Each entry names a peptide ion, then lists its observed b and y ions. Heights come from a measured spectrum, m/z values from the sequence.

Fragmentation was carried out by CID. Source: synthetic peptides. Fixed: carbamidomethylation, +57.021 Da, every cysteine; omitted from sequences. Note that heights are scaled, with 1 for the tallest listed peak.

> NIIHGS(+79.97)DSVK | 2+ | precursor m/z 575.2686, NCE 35
228.134, 0.43 (b2)
246.181, 0.07 (y2)
268.153, 0.03 (b5(2+))
308.123, 0.01 (y5(2+))
333.213, 0.36 (y3)
336.634, 0.01 (y6(2+))
341.218, 0.42 (b3)
351.652, 0.02 (b6(2+))
405.163, 0.23 (y7(2+))
409.166, 0.05 (b7(2+))
448.240, 0.16 (y4)
452.682, 0.06 (b8(2+))
461.705, 0.87 (y8(2+))
478.277, 0.42 (b4)
502.216, 0.11 (b9(2+))
518.247, 1.00 (y9(2+))
535.299, 0.22 (b5)
615.239, 0.06 (y5)
672.260, 0.20 (y6)
702.297, 0.04 (b6)
809.319, 0.75 (y7)
817.324, 0.25 (b7)
904.356, 0.09 (b8)
922.403, 0.67 (y8)
1003.424, 0.08 (b9)
1035.487, 0.01 (y9)

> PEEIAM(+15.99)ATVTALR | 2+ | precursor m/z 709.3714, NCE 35
227.103, 0.02 (b2)
288.203, 0.05 (y2)
356.145, 0.12 (b3)
359.240, 0.23 (y3)
439.742, 0.06 (y8(2+))
460.288, 0.87 (y4)
469.229, 0.08 (b4)
475.260, 0.02 (y9(2+))
531.802, 0.02 (y10(2+))
540.266, 0.06 (b5)
559.356, 0.52 (y5)
596.324, 0.12 (y11(2+))
660.404, 0.18 (y6)
660.845, 0.78 (y12(2+))
687.302, 1.00 (b6)
731.441, 0.11 (y7)
859.387, 0.16 (b8)
878.476, 0.02 (y8)
958.455, 0.54 (b9)
1059.503, 0.16 (b10)
1062.598, 0.01 (y10)
1130.540, 0.11 (b11)
1243.624, 0.13 (b12)
1320.683, 0.02 (y12)

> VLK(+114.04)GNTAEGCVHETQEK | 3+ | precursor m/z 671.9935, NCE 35
213.160, 0.01 (b2)
386.185, 0.03 (y6(2+))
455.298, 0.25 (b3)
505.262, 0.04 (y4)
512.319, 0.01 (b4)
515.735, 0.01 (y8(2+))
544.245, 0.09 (y9(2+))
608.767, 0.04 (y10(2+))
626.362, 0.02 (b5)
634.304, 0.23 (y5)
644.285, 0.08 (y11(2+))
690.838, 0.02 (b12(2+))
694.809, 0.05 (y12(2+))
751.831, 0.06 (y13(2+))
755.359, 0.02 (b13(2+))
771.363, 0.14 (y6)
780.341, 1.00 (y14(2+))
869.912, 0.02 (b15(2+))
870.432, 0.03 (y7)
901.410, 0.25 (y15(2+))
927.489, 0.03 (b8)
934.434, 0.04 (b16(2+))
957.952, 0.02 (y16(2+))
1087.484, 0.03 (y9)
1216.526, 0.01 (y10)

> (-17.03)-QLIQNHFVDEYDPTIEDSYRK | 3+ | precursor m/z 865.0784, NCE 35
338.207, 0.01 (b3)
399.193, 0.01 (y6(2+))
455.735, 0.02 (y7(2+))
466.277, 0.02 (y3)
482.256, 0.02 (b8(2+))
506.259, 0.03 (y8(2+))
553.309, 0.14 (y4)
554.785, 1.00 (y9(2+))
580.309, 0.01 (b5)
604.291, 0.02 (b10(2+))
612.299, 0.05 (y10(2+))
668.336, 0.14 (y5)
693.830, 0.06 (y11(2+))
717.368, 0.07 (b6)
743.336, 0.03 (b12(2+))
758.352, 0.13 (y12(2+))
791.862, 0.03 (b13(2+))
797.379, 0.27 (y6)
815.865, 0.06 (y13(2+))
910.463, 0.13 (y7)
938.934, 0.10 (y15(2+))
963.505, 0.18 (b8)
1007.463, 0.09 (y16(2+))
1011.511, 0.08 (y8)
1020.963, 0.03 (b17(2+))
1064.479, 0.08 (b18(2+))
1078.532, 0.23 (b9)
1108.563, 0.26 (y9)
1185.056, 0.02 (y19(2+))
1207.574, 0.14 (b10)
1223.590, 0.08 (y10)
1370.638, 0.07 (b11)
1485.664, 0.42 (b12)
1683.765, 0.01 (b14)

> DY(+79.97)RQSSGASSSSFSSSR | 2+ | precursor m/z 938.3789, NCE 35
349.183, 0.01 (y3)
436.215, 0.02 (y4)
515.165, 0.02 (b3)
583.283, 0.03 (y5)
643.224, 0.03 (b4)
670.315, 0.04 (y6)
757.348, 0.04 (y7)
759.351, 0.04 (y15(2+))
817.288, 0.04 (b6)
844.380, 0.06 (y8)
874.309, 0.18 (b7)
880.865, 1.00 (y16(2+))
931.412, 0.05 (y9)
945.346, 0.02 (b8)
1002.449, 0.02 (y10)
1032.378, 0.01 (b9)
1059.470, 0.05 (y11)
1146.502, 0.04 (y12)
1233.534, 0.05 (y13)
1361.593, 0.04 (y14)

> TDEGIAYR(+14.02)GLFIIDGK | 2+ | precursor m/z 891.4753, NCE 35
319.161, 0.08 (y3)
346.124, 0.02 (b3)
403.146, 0.02 (b4)
432.245, 0.11 (y4)
489.238, 0.01 (b9(2+))
516.230, 0.02 (b5)
516.814, 0.02 (y9(2+))
545.329, 0.05 (y5)
545.780, 0.02 (b10(2+))
587.267, 0.01 (b6)
598.345, 0.02 (y10(2+))
619.314, 0.03 (b11(2+))
633.864, 0.03 (y11(2+))
675.856, 0.03 (b12(2+))
690.406, 0.02 (y12(2+))
692.398, 0.08 (y6)
718.917, 0.13 (y13(2+))
732.398, 0.03 (b13(2+))
750.330, 0.02 (b7)
783.438, 1.00 (y14(2+))
789.912, 0.03 (b14(2+))
805.482, 0.01 (y7)
818.422, 0.04 (b15(2+))
840.951, 0.03 (y15(2+))
862.503, 0.08 (y8)
920.447, 0.03 (b8)
977.469, 0.02 (b9)
1032.620, 0.04 (y9)
1090.553, 0.14 (b10)
1195.683, 0.05 (y10)
1237.621, 0.11 (b11)
1266.720, 0.08 (y11)
1350.705, 0.27 (b12)
1436.826, 0.02 (y13)
1463.789, 0.20 (b13)
1578.816, 0.34 (b14)
1635.838, 0.03 (b15)